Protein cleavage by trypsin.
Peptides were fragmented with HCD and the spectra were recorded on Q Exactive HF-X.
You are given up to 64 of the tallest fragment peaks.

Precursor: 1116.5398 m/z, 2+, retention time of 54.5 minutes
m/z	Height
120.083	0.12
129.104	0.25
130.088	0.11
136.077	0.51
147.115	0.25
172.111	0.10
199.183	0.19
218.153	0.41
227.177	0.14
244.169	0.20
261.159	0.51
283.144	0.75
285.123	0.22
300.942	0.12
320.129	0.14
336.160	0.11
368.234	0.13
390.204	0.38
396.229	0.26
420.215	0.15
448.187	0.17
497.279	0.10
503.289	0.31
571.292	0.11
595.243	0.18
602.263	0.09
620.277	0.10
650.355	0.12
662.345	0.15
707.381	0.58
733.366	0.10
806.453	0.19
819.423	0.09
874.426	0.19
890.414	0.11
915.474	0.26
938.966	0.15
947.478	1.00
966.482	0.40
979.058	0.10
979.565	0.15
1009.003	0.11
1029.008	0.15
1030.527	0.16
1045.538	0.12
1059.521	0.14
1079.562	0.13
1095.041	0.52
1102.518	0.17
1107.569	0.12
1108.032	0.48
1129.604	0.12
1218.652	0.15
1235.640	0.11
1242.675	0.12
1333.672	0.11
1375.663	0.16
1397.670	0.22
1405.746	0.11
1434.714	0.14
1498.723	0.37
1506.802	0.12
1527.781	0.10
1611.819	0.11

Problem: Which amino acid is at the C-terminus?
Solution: Lysine (K).

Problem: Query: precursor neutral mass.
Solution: The neutral mass is 2231.065 Da, from (m/z − 1.00728) × 2.

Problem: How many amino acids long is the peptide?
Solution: Residue count: 19.

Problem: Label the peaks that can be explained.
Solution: 147.115 (y_1), 218.153 (y_2), 420.215 (y_4), 662.345 (y_6), 874.426 (y_8), 1030.527 (y_9), 1129.604 (y_10), 1242.675 (y_11), 1405.746 (y_12), 1506.802 (y_13), 819.423 (y_14^2), 1009.003 (y_17^2), 1059.521 (y_18^2), 595.243 (b_5), 129.104 (y_1-H2O), 130.088 (y_1-NH3), 285.123 (b_3-H2O), 448.187 (b_4-H2O), 1108.032 (p-NH3^2), 136.077 (imm Y)

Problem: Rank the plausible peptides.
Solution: [+43.0058]-ATSYEMTYIVRPDLESDAK
ID confidence: strong, 90%

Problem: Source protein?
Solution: Small ribosomal subunit protein bS6 (rpsF, A0AB35G1K2, Leuconostoc gelidum), residues 2 to 20 (not unique: other genes encoding it, 1).

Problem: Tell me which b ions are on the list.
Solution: b5.